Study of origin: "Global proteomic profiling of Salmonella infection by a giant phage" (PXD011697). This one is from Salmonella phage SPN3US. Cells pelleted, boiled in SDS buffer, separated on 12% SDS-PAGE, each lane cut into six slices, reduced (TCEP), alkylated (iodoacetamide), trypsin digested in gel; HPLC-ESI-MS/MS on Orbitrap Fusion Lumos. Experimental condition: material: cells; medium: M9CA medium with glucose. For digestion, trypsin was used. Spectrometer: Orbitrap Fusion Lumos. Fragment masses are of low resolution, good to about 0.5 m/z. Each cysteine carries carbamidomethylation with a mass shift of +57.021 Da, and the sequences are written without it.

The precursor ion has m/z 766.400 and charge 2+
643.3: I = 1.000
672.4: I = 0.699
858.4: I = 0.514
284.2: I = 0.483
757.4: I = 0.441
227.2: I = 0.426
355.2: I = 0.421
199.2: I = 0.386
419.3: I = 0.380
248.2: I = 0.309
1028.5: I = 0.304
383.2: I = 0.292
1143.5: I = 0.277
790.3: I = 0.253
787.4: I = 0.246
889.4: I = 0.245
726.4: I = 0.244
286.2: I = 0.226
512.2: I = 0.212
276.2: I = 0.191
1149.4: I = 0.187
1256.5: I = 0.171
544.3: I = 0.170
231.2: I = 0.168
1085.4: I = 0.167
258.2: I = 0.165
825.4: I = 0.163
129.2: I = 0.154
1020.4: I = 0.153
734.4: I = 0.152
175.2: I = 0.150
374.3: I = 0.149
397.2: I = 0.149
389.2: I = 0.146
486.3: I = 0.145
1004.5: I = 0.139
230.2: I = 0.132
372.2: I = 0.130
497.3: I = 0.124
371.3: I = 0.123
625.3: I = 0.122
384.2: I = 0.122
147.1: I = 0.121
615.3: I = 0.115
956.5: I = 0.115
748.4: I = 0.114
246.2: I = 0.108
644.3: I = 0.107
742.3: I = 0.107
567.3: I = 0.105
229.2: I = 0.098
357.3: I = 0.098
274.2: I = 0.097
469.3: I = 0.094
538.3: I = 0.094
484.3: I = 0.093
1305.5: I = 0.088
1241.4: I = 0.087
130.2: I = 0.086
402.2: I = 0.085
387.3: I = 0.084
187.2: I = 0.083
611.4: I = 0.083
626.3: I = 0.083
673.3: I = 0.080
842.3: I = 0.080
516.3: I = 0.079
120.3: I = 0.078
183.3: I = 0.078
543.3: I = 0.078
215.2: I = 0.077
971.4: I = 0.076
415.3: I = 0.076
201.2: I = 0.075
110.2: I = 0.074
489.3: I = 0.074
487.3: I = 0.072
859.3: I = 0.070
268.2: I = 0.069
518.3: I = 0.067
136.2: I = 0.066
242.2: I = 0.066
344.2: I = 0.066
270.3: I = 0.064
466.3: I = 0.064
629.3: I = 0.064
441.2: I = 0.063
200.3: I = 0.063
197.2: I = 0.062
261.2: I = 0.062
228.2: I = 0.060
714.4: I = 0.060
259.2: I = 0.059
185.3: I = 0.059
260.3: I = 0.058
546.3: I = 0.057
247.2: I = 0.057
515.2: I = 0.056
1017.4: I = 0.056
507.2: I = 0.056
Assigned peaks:
175.2  y1
248.2  a2
276.2  b2
371.3  b3-H2O
372.2  b3-NH3
389.2  b3
402.2  y3-NH3
419.3  y3
486.3  b4-H2O or y9²⁺
518.3  y4
543.3  b5-H2O
544.3  b5-NH3
615.3  y5
672.4  y6
673.3  y6 isotope
757.4  precursor-H2O²⁺
787.4  y7
842.3  b8-H2O
858.4  y8
859.3  y8 isotope
889.4  a9
971.4  y9
1028.5  y10
1143.5  y11
1256.5  y12
Possible identities:
#1 QFLDGIADGPVPFR, probability 0.99
Mods: none; Calculated mass: 1530.7831 Da; Matched intensity: 34%; Cleavages seen: 11 of 13